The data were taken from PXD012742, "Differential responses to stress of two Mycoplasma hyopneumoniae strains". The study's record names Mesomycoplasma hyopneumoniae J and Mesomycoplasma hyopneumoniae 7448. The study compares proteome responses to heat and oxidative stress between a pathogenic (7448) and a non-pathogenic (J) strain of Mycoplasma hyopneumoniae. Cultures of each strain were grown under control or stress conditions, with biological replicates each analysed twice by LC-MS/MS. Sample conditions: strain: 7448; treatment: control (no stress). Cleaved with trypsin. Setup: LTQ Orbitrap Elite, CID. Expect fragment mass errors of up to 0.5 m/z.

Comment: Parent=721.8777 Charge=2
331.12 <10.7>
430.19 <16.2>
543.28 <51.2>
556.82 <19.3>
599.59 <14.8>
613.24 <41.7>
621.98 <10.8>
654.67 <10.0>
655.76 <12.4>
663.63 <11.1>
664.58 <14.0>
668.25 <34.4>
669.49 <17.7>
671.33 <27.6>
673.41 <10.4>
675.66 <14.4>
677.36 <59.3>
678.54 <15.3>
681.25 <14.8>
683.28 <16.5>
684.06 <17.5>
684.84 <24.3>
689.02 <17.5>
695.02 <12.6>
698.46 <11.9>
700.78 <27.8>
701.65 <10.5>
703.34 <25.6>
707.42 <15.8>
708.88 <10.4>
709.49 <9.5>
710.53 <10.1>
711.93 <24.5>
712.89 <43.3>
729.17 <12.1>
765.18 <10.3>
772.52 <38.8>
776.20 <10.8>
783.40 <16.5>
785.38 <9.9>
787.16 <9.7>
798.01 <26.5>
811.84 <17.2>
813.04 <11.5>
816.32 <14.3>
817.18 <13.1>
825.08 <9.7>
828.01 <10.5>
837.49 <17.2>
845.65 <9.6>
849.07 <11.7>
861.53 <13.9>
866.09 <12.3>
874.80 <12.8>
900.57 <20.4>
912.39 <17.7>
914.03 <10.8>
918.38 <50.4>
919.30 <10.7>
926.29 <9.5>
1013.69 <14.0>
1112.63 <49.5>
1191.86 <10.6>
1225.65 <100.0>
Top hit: DSQVLKPNTEIQA
Reliability: 0.99
PTMs: none; Intensity explained: 40%; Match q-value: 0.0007; Source protein: Small ribosomal subunit protein uS2 (rpsB, Q4A8V7); Position in protein: 306-318; Protein's organism: Mesomycoplasma hyopneumoniae; Observed mass: 1441.741 Da
Assignments: 331.12 = b3 or y3; 430.19 = b4; 543.28 = b5; 556.82 = y10++ or b10++; 613.24 = b11++; 664.58 = y12++; 671.33 = b6; 677.36 = b12++; 712.89 = parent-H2O++; 772.52 = y7; 900.57 = y8; 1013.69 = y9; 1112.63 = y10; 1225.65 = b11